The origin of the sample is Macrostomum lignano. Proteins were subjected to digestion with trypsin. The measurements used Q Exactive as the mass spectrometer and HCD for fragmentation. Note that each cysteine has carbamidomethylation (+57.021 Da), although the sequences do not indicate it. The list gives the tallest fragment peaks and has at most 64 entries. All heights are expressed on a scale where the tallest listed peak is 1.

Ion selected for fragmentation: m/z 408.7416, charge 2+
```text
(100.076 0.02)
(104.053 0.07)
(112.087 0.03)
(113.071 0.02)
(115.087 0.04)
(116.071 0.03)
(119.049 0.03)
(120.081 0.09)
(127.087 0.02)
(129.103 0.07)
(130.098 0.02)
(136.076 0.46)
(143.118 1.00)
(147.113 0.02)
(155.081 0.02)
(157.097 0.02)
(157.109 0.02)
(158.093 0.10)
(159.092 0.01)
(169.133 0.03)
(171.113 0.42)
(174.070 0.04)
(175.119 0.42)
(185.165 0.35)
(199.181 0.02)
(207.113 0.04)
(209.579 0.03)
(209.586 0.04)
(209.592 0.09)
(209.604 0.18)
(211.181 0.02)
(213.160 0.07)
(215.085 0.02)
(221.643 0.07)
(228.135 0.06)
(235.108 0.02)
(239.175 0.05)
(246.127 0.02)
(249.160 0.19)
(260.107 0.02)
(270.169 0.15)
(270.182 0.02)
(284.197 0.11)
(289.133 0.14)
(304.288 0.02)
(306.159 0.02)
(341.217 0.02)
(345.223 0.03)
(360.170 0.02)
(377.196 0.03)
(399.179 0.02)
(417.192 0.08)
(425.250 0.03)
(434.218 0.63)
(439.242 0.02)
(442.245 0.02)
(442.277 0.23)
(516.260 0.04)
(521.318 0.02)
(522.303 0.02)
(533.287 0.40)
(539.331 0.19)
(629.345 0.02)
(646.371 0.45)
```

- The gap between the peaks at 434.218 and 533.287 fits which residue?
  The gap is 99.069, which matches valine (V), residue mass 99.068.

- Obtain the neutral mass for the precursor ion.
  815.469 Da, where the mass equals 2 times (m/z − 1.00728).

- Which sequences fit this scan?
    AVLVGAMR (0.99)

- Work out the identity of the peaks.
  - imm. M, 104.053
- imm. R-NH3, 112.087
- VG-CO internal, 129.103
- a2, 143.118
- VG internal, 157.097
- y1-H2O, 157.109
- y1-NH3, 158.093
- b2, 171.113
- y1, 175.119
- VL-CO internal, 185.165
- VL internal, 213.160
- VGA internal, 228.135
- GAM internal, 260.107
- LVG internal, 270.182
- b3, 284.197
- y2-NH3, 289.133
- y2, 306.159
- LVGA internal, 341.217
- y3-NH3, 360.170
- y3, 377.196
- y4-NH3, 417.192
- y4, 434.218
- y5-NH3, 516.260
- y5, 533.287
- y6-NH3, 629.345
- y6, 646.371

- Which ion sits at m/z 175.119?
  mz=175.119; ion=y1; description=the last residue (R), charge 1+

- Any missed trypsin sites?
  None present.